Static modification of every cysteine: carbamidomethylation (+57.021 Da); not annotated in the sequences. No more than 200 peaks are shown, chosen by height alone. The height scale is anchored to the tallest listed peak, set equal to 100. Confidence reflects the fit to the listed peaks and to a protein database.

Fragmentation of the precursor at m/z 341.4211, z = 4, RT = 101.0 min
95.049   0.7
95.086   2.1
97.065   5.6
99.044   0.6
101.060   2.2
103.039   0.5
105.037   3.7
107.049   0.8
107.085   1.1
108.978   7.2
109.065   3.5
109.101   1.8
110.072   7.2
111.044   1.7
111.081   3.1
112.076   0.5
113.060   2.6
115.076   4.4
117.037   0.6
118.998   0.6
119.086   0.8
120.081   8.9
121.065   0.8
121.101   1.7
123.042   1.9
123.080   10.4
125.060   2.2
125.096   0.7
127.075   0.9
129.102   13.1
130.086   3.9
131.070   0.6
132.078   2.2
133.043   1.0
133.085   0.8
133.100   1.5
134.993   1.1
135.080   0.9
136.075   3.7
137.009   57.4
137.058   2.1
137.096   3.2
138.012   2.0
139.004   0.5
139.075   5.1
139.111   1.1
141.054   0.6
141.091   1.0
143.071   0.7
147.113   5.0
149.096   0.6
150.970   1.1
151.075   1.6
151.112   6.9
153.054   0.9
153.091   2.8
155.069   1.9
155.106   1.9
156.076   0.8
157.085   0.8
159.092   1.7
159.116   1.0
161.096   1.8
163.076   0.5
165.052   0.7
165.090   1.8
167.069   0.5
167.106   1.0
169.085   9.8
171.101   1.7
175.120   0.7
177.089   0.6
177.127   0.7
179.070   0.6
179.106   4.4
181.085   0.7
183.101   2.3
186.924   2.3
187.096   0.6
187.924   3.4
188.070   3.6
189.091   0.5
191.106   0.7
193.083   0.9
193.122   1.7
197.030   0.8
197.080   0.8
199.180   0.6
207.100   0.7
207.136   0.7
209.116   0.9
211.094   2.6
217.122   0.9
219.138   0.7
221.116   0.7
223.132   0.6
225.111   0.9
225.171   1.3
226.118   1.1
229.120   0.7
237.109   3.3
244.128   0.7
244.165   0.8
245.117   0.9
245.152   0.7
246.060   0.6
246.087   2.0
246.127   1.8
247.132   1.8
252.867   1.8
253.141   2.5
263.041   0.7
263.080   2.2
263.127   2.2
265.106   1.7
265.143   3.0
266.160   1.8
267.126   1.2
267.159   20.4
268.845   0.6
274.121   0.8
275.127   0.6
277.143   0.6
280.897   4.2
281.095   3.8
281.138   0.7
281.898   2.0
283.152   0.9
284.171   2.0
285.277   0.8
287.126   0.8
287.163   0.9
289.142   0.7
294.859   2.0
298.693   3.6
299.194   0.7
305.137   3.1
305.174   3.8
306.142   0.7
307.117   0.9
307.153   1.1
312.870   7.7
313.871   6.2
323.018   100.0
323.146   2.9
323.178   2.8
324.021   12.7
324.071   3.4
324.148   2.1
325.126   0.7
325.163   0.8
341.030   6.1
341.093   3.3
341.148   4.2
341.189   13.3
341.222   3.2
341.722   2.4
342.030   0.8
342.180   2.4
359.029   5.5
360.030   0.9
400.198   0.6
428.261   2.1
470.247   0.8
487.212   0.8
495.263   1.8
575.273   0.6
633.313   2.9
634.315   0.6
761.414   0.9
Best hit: VNCLDKYWHK
Posterior probability: 90%
Modified residues: only the fixed ones
Molecular formula: C62H91N17O16S
Explained intensity: 9%
Bonds covered: 7 of 9
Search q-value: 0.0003
Observed mass: 1361.655 Da
Order not fixed by the main ion series: V1-N2, L4-D5
Assignments:
110.072	immonium H
129.102	y1-H2O
130.086	y1-NH3
133.043	immonium C(cam)
136.075	immonium Y
147.113	y1
159.092	immonium W
266.160	y2-H2O
284.171	y2
470.247	y3
495.263	y7++
575.273	y8++
633.313	y4
634.315	y4 13C
761.414	y5

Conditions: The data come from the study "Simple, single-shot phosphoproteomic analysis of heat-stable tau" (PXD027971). The study covers Macaca mulatta and Rattus norvegicus. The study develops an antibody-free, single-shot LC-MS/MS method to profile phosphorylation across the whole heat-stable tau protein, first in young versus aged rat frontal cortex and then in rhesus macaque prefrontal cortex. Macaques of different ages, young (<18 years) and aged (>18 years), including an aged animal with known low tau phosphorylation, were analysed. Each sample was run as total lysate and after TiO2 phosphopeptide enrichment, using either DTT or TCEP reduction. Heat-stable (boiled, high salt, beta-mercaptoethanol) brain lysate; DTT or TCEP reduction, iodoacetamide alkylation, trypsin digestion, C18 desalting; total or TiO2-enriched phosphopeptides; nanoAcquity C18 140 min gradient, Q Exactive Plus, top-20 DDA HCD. Experimental condition: material: dorsolateral prefrontal cortex; time: 28.6 years of age; age group: aged; extract: heat-stable fraction, total lysate (unenriched). Protein cleavage by trypsin.